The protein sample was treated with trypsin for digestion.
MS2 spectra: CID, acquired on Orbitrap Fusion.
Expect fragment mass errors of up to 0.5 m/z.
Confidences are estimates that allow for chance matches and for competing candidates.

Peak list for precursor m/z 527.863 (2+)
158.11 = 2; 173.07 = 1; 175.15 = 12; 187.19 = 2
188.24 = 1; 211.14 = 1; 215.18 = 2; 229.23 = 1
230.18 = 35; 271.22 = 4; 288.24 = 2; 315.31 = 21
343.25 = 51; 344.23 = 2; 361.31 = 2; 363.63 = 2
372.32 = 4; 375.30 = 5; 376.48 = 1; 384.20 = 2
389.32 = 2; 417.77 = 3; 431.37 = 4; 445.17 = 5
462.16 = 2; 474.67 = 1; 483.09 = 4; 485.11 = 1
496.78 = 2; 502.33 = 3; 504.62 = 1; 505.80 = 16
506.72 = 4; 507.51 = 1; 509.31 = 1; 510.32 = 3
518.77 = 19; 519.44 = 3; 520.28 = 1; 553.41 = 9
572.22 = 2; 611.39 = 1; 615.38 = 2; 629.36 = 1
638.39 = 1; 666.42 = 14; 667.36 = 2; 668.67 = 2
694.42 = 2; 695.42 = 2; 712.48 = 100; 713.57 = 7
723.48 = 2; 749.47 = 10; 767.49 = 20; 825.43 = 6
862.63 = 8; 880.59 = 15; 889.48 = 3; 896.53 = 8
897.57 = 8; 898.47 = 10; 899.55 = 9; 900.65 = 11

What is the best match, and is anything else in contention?
(tmt)-LPLLTIR
Confidence in the match: high, 99%

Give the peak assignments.
175.15: y1
502.33: y4
712.48: y6
343.25: b1
553.41: b3
666.42: b4
767.49: b5
880.59: b6
271.22: y2-NH3
372.32: y3-NH3
749.47: b5-H2O
862.63: b6-H2O
315.31: a1
518.77: prec-H2O++
667.36: b4 isotope
713.57: y6 isotope

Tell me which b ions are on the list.
b1, b3, b4, b5 and b6.

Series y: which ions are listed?
y1, y4 and y6.

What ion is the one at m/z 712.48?
At m/z 712.48: y6, corresponding to the last 6 residues (PLLTIR), charge 1+.